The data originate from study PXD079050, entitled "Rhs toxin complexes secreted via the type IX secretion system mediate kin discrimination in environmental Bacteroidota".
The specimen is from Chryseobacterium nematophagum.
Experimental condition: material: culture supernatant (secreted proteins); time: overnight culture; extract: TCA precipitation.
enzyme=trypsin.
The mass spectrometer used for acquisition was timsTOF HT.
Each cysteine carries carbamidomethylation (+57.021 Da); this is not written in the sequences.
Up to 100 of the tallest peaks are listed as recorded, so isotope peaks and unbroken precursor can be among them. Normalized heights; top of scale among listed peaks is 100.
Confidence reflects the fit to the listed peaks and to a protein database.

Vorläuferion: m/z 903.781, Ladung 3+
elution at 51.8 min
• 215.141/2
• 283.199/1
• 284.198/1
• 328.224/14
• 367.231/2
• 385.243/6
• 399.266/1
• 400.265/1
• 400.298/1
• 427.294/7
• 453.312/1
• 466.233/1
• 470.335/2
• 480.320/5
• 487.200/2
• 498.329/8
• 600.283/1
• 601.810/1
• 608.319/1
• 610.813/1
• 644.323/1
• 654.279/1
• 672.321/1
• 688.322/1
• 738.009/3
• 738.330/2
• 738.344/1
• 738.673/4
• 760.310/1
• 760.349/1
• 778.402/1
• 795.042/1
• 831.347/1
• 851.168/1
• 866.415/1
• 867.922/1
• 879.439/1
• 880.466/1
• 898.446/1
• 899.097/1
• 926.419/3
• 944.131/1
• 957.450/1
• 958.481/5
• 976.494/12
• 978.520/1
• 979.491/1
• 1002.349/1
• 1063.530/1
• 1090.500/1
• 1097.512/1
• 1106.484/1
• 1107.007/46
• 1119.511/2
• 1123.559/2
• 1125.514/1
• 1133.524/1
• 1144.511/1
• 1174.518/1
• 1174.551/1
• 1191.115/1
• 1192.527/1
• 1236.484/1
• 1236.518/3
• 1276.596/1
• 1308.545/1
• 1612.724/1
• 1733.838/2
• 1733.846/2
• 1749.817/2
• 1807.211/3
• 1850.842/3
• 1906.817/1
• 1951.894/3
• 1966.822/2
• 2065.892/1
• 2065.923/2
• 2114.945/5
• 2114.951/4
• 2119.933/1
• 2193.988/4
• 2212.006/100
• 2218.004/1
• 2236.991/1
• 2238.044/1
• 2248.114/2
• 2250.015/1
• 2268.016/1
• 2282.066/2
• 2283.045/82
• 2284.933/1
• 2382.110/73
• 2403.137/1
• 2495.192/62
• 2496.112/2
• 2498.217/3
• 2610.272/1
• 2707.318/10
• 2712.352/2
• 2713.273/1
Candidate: TLIVAPYTTHCYS(-h2o)PFPTQCLMVK (confidence 65%) / TLIVAPYTT(-h2o)HCYSPFPTQCLMVK (confidence 15%) / TLIVAPYT(-h2o)THCYSPFPTQCLMVK (confidence 5%) / another sequence or form (confidence 15%)
The site of the modification is ambiguous.
Observed mass: 2708.321 Da
Matched peaks, assuming the first: 215.141 [b2], 284.198 [int(IVA)], 328.224 [b3], 427.294 [b4], 470.335 [a5], 480.320 [b5-H2O], 487.200 [int(PTQC)], 498.329 [b5], 600.283 [int(PTQCL)], 601.810 [y10-H2O^2+], 610.813 [y10^2+], 760.310 [int(PYTTHC)], 778.402 [y6], 879.439 [y7], 958.481 [y8-H2O], 976.494 [y8], 1097.512 [y18-H2O^2+], 1123.559 [y9], 1612.724 [y13], 1733.838 [b15], 1850.842 [y15], 1951.894 [y16], 2114.951 [y17], 2193.988 [y18-H2O], 2212.006 [y18], 2283.045 [y19], 2382.110 [y20], 2495.192 [y21]